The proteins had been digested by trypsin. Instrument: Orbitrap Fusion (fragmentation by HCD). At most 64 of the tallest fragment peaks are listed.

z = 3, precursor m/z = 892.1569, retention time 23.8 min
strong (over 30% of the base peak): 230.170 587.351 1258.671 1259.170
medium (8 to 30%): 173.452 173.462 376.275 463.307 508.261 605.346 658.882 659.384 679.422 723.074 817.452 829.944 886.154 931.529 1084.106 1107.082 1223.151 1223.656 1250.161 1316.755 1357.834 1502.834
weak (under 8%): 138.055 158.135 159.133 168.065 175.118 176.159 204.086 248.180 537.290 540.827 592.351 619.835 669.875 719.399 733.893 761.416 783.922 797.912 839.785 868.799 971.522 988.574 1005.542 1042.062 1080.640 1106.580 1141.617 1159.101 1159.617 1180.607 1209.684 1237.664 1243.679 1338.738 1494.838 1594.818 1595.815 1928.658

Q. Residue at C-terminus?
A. K, lysine.

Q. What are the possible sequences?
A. (+229.16)-YDGK(+229.16)WEVEEMK(+229.16)ESK(+229.16)
Estimated probability: 99%
Also possible: none close

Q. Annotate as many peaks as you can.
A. 230.170 -> whole tag | 723.074 -> y12 3+ | 1084.106 -> y12 2+ | 508.261 -> b2 | 886.154 -> p-H2O 3+ | 376.275 -> y1 | 463.307 -> y2 | 1107.082 -> b12 2+ isotope | 605.346 -> y6 2+ | 592.351 -> y3 | 540.827 -> y5 2+ | 1042.062 -> b11 2+ | 1237.664 -> b6 | 1080.640 -> y5 | 797.912 -> b9 2+ | 761.416 -> y13 3+ | 719.399 -> y8 2+ | 1106.580 -> b12 2+ | 1209.684 -> y6 | 1141.617 -> y13 2+ | 537.290 -> a3 | 1338.738 -> y7 | 783.922 -> y9 2+ | 1595.815 -> b9 isotope | 669.875 -> y7 2+ | 1594.818 -> b9